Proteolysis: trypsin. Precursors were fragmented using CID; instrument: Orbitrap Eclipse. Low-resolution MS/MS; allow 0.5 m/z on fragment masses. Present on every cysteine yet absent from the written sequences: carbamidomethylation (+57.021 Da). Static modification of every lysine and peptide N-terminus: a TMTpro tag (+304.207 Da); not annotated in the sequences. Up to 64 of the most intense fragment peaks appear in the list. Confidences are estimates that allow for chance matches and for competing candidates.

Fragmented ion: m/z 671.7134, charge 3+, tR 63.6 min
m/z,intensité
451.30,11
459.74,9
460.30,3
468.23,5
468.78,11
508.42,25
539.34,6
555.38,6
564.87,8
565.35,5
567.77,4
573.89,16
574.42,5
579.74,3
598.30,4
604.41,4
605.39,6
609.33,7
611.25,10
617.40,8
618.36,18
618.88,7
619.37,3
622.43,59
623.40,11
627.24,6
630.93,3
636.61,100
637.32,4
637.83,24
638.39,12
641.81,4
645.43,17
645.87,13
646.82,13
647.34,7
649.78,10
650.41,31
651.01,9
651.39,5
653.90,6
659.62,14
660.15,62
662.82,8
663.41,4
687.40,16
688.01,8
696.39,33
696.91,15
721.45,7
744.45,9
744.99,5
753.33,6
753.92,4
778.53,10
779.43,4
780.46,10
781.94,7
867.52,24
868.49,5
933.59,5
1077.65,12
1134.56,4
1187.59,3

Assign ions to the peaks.
y1	451.30
y2	508.42
y3	622.43
y4	721.45
y5	778.53
y7++	468.78
y9++	573.89
y10++	617.40
b1	468.23
b2	555.38
b4	780.46
b5	867.52
b7	1077.65
b7++	539.34
b8	1134.56
b9++	618.36
b11++	696.39
b13++	781.94
y3-H2O	604.41
y3-NH3	605.39
y9-H2O++	564.87
b11-H2O++	687.40
b12-H2O++	744.45
y3 isotope	623.40
y5 isotope	779.43
b5 isotope	868.49

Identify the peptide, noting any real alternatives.
YSPQSPLGTGVNGK
Match confidence: 99%